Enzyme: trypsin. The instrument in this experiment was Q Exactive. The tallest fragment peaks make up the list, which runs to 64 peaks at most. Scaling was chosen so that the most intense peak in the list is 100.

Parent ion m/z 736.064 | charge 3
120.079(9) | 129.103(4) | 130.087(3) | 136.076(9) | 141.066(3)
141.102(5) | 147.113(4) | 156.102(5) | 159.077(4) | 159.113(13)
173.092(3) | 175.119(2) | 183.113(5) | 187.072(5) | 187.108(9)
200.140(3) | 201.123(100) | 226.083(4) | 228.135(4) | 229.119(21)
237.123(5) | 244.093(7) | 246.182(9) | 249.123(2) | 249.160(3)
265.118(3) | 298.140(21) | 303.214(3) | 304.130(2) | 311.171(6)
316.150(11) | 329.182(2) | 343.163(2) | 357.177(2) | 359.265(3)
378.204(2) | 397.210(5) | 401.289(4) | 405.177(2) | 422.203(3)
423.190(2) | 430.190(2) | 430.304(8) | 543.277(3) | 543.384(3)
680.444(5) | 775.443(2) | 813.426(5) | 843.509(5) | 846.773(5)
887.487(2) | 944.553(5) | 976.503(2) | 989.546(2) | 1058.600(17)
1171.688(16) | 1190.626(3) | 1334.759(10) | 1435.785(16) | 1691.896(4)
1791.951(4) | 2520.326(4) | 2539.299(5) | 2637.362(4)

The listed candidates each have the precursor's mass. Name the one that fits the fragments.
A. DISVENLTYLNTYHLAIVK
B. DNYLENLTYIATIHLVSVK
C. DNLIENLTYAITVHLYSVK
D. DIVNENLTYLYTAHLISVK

A.

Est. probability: 99%
Ion assignments: 129.103 (y1-H2O); 130.087 (y1-NH3); 136.076 (imm Y); 147.113 (y1); 159.113 (int(SV-CO)); 187.108 (int(SV)); 200.140 (int(NL-CO)); 201.123 (a2); 226.083 (int(EN-H2O)); 228.135 (int(NL)); 229.119 (b2); 237.123 (int(TY-CO)); 244.093 (int(EN)); 246.182 (y2); 265.118 (int(TY)); 298.140 (b3-H2O); 311.171 (int(NLT-H2O)); 316.150 (b3); 329.182 (int(NLT)); 343.163 (int(VEN)); 357.177 (int(ENL)); 359.265 (y3); 378.204 (int(LTY)); 397.210 (b4-H2O); 430.190 (int(SVEN)); 430.304 (y4); 543.384 (y5); 680.444 (y6); 843.509 (y7); 887.487 (y15-H2O^2+); 944.553 (y8); 989.546 (y17^2+); 1058.600 (y9); 1171.688 (y10); 1334.759 (y11); 1435.785 (y12); 1791.951 (y15)